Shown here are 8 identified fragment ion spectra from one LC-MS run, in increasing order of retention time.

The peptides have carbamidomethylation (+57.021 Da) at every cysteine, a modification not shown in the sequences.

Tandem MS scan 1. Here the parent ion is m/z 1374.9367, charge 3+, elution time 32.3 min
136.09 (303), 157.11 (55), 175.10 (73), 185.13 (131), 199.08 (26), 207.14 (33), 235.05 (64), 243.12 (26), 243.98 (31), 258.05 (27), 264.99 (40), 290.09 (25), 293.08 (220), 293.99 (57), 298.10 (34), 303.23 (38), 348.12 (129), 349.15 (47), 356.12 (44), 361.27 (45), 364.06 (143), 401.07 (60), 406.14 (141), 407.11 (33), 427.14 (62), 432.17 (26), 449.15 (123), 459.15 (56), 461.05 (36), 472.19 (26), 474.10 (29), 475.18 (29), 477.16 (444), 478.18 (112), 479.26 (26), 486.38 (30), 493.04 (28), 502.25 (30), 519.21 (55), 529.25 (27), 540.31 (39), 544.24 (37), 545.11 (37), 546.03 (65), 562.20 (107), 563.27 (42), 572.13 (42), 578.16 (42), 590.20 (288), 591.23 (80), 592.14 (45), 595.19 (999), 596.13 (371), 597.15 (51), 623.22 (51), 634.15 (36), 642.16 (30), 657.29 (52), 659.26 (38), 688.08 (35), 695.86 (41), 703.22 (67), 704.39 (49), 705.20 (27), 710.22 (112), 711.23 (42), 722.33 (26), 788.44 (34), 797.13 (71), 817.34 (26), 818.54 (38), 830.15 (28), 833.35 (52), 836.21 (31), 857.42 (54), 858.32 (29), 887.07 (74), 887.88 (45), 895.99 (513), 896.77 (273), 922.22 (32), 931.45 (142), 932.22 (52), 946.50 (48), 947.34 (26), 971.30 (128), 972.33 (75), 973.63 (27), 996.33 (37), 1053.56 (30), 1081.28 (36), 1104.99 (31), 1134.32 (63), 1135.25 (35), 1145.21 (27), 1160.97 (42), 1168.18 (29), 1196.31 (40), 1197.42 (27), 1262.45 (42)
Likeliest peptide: LAYEIIDQYFTDEGEQTNMAPTSDGAQYNFDPHADR (0.99)
Intensity explained: 56%
Order not fixed by the main ion series: L1-A2, I6-Q8, Y9-M19, P21-A26, N29-F30, P32-A34
Peaks accounted for: 136.09 -> imm. Y; 175.10 -> y1; 185.13 -> b2; 290.09 -> y2; 348.12 -> b3; 449.15 -> a4; 459.15 -> b4-H2O; 477.16 -> b4; 478.18 -> b4 M+1; 562.20 -> a5; 578.16 -> y5-NH3; 590.20 -> b5; 591.23 -> b5 M+1; 595.19 -> y5; 596.13 -> y5 M+1; 710.22 -> y6; 711.23 -> y6 M+1; 895.99 -> y16^2+; 931.45 -> y17^2+; 946.50 -> b8; 947.34 -> b8 M+1; 971.30 -> y8; 972.33 -> y8 M+1; 1134.32 -> y9; 1135.25 -> y9 M+1; 1262.45 -> y10

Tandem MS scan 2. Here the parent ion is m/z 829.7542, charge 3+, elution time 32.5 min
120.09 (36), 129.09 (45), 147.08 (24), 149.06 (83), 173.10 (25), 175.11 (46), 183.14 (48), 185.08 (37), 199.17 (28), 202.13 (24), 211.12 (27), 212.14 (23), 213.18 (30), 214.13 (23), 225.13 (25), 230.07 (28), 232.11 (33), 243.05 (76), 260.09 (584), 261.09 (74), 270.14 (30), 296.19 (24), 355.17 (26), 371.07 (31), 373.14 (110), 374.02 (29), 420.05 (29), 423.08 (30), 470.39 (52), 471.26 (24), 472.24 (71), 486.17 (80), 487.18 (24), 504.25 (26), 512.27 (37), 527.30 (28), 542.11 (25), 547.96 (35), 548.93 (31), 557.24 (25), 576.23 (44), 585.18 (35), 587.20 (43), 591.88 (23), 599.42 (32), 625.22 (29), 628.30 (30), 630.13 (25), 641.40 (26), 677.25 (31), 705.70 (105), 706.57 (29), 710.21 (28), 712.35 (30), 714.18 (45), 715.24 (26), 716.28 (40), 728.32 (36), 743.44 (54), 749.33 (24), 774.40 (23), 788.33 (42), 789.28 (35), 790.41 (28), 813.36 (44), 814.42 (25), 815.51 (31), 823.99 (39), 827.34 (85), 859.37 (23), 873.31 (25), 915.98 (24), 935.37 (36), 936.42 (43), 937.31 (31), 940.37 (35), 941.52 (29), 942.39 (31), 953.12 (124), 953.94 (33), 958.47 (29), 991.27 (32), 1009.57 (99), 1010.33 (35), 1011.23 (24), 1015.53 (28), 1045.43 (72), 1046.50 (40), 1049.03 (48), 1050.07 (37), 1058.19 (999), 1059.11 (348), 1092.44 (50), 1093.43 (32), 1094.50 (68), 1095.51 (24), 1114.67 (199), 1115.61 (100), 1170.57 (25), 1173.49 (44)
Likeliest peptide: MQIPLCDVEVEKSELEDALLR (0.99)
Intensity explained: 41%
Order not fixed by the main ion series: M1-Q2, C6-S13, E14-D17, A18-L20
Peaks accounted for: 175.11 -> y1; 232.11 -> a2; 260.09 -> b2; 373.14 -> b3; 374.02 -> b3 M+1; 472.24 -> y4; 705.70 -> y18^3+; 953.12 -> y16^2+; 958.47 -> y8; 1009.57 -> y17^2+; 1058.19 -> y18^2+; 1114.67 -> y19^2+

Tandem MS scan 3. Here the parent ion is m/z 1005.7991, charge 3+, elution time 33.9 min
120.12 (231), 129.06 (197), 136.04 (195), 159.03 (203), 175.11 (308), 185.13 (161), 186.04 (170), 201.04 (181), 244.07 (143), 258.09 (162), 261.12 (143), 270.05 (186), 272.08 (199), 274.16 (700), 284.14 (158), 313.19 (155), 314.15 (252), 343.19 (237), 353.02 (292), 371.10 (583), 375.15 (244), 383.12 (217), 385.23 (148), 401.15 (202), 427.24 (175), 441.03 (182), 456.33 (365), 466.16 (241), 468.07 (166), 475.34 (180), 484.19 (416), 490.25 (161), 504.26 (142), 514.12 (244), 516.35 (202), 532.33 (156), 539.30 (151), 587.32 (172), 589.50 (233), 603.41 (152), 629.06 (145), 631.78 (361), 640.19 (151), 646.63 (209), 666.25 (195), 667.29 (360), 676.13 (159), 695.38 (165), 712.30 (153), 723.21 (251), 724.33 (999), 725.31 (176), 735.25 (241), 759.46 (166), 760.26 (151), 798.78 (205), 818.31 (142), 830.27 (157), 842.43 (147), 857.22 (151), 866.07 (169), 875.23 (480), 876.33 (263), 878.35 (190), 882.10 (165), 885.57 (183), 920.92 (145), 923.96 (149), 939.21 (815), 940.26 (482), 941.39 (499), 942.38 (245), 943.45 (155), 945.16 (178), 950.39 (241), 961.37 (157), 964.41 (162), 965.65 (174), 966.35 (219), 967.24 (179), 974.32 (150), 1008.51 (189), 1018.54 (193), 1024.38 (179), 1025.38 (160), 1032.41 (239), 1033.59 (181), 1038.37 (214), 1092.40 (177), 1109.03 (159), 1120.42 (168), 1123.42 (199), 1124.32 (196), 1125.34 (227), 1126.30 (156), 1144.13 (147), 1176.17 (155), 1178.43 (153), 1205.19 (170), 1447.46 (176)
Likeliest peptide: IAESLFDNAMLGAGQLASTSVGM(+15.99)CDADVR (0.99)
Intensity explained: 24%
Order not fixed by the main ion series: I1-A2, L5-D7, N8-A9, L11-G12, G14-T19, G22-M23, C24-D27
Peaks accounted for: 120.12 -> imm. F; 175.11 -> y1; 185.13 -> b2; 274.16 -> y2; 314.15 -> b3; 383.12 -> b4-H2O; 401.15 -> b4; 631.78 -> b12^2+; 667.29 -> b13^2+; 735.25 -> y6; 939.21 -> y8; 940.26 -> y8 M+1; 961.37 -> b9; 1038.37 -> y9; 1092.40 -> b10; 1120.42 -> y22^2+; 1125.34 -> y10; 1126.30 -> y10 M+1

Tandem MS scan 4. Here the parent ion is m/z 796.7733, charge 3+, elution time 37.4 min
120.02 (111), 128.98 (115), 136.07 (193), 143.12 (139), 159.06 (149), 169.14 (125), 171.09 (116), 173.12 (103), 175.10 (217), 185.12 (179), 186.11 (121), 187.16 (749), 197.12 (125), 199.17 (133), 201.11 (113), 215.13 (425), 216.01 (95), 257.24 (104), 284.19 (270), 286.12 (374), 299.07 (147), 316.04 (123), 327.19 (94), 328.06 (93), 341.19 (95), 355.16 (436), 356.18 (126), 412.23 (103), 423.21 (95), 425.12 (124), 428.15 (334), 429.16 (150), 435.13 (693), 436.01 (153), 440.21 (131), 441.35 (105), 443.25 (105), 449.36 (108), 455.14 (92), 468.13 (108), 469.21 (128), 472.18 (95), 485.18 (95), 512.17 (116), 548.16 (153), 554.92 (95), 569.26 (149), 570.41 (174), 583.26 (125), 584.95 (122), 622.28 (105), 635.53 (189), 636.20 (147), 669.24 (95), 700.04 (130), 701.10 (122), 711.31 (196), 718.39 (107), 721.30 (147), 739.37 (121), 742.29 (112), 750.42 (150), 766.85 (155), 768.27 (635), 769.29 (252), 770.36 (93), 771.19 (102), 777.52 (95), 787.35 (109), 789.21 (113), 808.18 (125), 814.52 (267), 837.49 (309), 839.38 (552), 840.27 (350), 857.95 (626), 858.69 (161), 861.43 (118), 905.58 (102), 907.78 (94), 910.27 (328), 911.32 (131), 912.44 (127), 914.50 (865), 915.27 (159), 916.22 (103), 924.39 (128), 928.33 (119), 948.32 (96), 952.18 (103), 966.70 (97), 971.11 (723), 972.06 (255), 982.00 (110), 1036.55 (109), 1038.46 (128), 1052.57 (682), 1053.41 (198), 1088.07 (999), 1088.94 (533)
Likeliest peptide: GLLALGNVINALGSGQAAGYIPYR (0.99)
Intensity explained: 24%
Order not fixed by the main ion series: G1-L2, L5-A11, L12-G15, P22-Y23
Peaks accounted for: 136.07 -> imm. Y; 171.09 -> b2; 175.10 -> y1; 284.19 -> b3; 327.19 -> a4; 355.16 -> b4; 356.18 -> b4 M+1; 435.13 -> y3; 436.01 -> y3 M+1; 548.16 -> y4; 622.28 -> b7-NH3; 711.31 -> y5; 768.27 -> y6; 839.38 -> y7; 840.27 -> y7 M+1; 910.27 -> y8; 911.32 -> y8 M+1; 1036.55 -> b11; 1038.46 -> y9

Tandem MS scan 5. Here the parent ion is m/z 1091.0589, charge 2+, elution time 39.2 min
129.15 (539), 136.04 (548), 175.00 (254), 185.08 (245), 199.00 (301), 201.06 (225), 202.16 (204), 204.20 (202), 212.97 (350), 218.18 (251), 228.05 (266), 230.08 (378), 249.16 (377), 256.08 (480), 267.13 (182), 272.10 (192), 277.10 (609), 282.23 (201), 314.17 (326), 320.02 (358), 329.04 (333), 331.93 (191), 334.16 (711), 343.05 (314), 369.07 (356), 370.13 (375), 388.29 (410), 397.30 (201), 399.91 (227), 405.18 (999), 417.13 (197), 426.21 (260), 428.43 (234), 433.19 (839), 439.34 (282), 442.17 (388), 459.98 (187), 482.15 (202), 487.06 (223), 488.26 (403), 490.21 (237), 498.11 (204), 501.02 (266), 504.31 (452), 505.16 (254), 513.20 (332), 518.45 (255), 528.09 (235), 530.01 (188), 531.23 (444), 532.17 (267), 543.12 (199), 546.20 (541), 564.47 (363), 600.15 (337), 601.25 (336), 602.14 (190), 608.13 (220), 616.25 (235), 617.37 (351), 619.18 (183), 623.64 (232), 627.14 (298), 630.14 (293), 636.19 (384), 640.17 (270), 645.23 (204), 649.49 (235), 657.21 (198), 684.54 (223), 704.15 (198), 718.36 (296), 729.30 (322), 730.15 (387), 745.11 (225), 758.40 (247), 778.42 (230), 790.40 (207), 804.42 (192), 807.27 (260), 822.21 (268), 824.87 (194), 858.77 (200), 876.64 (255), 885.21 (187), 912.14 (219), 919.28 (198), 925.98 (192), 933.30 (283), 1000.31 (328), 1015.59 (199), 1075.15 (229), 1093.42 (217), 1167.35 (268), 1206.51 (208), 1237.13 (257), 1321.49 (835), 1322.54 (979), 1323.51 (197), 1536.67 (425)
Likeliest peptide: LYGVVLSQPMMMITELAER (0.99)
Intensity explained: 25%
Order not fixed by the main ion series: L1-Y2, V5-L6, S7-Q8, P9-M10, M11-I13, L16-E18
Peaks accounted for: 136.04 -> imm. Y; 175.00 -> y1; 249.16 -> a2; 277.10 -> b2; 334.16 -> b3; 405.18 -> a4; 433.19 -> b4; 488.26 -> y4; 504.31 -> a5; 617.37 -> y5; 645.23 -> b6; 718.36 -> y6; 1093.42 -> y9; 1206.51 -> y10-H2O; 1321.49 -> y11; 1536.67 -> y13

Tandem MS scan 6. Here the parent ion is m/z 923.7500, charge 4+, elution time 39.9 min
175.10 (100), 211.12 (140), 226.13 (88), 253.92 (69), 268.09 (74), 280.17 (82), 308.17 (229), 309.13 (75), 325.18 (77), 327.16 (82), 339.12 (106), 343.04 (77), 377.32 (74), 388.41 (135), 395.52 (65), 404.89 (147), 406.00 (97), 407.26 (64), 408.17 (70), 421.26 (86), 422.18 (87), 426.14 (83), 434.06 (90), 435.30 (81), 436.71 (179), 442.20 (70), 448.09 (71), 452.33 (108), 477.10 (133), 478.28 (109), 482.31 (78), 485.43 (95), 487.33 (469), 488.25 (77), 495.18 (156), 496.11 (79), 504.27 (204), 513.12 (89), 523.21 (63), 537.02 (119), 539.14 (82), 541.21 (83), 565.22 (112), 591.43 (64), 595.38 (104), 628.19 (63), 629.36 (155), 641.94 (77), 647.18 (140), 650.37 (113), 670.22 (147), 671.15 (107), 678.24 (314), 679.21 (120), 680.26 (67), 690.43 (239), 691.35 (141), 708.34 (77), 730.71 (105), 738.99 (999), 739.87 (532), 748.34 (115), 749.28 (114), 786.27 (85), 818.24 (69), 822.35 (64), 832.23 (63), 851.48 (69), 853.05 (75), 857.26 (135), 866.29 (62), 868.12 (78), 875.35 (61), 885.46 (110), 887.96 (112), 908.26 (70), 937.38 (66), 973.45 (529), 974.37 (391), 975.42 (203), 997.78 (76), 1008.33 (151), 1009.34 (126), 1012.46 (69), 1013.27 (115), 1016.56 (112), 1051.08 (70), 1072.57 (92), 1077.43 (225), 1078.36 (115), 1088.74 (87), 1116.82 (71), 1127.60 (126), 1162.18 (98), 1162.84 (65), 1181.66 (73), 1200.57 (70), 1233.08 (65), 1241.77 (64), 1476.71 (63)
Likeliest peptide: STPSSAPPTCTLPVAAPPILSGLPPPLVPQTPFIDR (0.90)
Intensity explained: 30%
Order not fixed by the main ion series: S1-P7, P8-L12, P13-L23, P26-L27, P29-Q30, P32-D35
Peaks accounted for: 175.10 -> y1; 268.09 -> b3-H2O; 442.20 -> b5-H2O; 487.33 -> y8^2+; 537.02 -> y9^2+; 628.19 -> b7; 629.36 -> y5-H2O; 641.94 -> y11^2+; 647.18 -> y5; 690.43 -> y12^2+; 738.99 -> y13^2+; 748.34 -> y6; 973.45 -> y8; 974.37 -> y8 M+1; 1072.57 -> y9; 1200.57 -> b12; 1476.71 -> y13

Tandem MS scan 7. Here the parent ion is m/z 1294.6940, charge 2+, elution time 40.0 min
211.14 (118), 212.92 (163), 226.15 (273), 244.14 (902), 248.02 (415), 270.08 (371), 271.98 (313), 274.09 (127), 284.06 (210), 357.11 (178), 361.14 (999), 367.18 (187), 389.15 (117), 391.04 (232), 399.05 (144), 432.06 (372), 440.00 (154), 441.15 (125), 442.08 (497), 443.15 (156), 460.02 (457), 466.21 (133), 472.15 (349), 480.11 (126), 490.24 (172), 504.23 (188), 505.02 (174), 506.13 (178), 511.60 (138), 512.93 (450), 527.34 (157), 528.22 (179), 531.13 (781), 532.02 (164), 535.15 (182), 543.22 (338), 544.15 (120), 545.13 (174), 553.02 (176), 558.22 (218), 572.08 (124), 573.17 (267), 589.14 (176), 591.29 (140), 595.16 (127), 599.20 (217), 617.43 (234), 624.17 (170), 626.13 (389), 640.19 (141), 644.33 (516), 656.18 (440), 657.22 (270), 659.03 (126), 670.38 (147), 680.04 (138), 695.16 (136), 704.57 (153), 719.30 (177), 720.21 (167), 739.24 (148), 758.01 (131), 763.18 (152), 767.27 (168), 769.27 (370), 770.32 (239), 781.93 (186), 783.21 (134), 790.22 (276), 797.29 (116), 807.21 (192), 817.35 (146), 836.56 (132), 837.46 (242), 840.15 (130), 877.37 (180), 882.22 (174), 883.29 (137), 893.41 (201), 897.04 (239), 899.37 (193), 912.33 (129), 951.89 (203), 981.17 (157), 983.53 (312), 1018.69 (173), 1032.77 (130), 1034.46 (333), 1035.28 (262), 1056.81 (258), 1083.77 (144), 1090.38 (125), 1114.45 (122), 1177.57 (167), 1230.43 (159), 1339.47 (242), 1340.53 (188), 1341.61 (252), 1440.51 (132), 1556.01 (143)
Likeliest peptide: SCLVALYNLNTPQMTLLLADLPK (0.99)
Intensity explained: 42%
Order not fixed by the main ion series: S1-C2, N8-L9, N10-T11, P12-Q13, T15-L16, P22-K23
Peaks accounted for: 226.15 -> y2-H2O; 244.14 -> y2; 248.02 -> b2; 357.11 -> y3; 361.14 -> b3; 432.06 -> a4; 442.08 -> b4-H2O; 443.15 -> b4-H2O M+1; 460.02 -> b4; 472.15 -> y4; 531.13 -> b5; 532.02 -> b5 M+1; 543.22 -> y5; 544.15 -> y5 M+1; 626.13 -> b6-H2O; 644.33 -> b6; 656.18 -> y6; 670.38 -> y12^2+; 769.27 -> y7; 770.32 -> y7 M+1; 807.21 -> b7; 893.41 -> a8; 983.53 -> y9; 1034.46 -> b9; 1035.28 -> b9 M+1; 1114.45 -> y10

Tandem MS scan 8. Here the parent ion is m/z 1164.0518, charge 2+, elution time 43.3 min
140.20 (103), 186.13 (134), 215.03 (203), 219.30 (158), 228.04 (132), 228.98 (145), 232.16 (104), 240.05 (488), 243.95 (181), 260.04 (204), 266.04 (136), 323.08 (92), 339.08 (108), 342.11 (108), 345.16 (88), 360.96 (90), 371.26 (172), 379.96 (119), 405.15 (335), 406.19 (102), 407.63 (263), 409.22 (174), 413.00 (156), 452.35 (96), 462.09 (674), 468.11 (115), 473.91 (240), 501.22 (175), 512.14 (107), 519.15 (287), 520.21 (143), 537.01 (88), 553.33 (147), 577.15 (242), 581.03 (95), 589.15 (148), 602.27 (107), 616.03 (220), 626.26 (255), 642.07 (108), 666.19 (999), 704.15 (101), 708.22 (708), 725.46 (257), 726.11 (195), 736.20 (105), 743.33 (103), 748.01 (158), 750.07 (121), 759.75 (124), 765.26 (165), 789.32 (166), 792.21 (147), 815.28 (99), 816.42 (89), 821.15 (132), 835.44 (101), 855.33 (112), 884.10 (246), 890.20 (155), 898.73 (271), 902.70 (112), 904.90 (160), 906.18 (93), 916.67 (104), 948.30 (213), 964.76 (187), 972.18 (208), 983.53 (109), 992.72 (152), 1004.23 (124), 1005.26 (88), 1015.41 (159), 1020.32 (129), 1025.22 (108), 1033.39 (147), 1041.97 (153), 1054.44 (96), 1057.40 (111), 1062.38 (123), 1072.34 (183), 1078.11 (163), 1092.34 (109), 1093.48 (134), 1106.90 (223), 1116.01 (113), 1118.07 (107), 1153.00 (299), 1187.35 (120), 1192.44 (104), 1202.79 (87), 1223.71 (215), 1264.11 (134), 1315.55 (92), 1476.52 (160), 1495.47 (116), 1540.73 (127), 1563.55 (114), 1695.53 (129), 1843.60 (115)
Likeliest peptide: (+42.01)-SQFNFVSDLQNALIMDGETR (0.90)
Intensity explained: 26%
Order not fixed by the main ion series: S1-N4, S7-I14, G17-R20
Peaks accounted for: 240.05 -> b2-H2O; 405.15 -> y3 or b3; 462.09 -> y4; 501.22 -> b4-H2O; 519.15 -> b4; 577.15 -> y5; 666.19 -> b5; 708.22 -> y6; 765.26 -> b6; 904.90 -> y16^2+; 1062.38 -> b9-H2O

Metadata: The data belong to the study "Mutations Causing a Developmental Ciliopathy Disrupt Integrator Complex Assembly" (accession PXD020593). Organisms in this study: Drosophila melanogaster and Homo sapiens. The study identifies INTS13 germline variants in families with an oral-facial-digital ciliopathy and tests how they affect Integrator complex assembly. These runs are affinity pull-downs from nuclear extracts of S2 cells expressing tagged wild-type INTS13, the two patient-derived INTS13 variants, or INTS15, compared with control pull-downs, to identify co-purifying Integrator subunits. Sample details: strain: S2. Digestion of the proteins employed trypsin. MS used: Orbitrap Fusion. Low-resolution MS/MS; allow 0.5 m/z on fragment masses.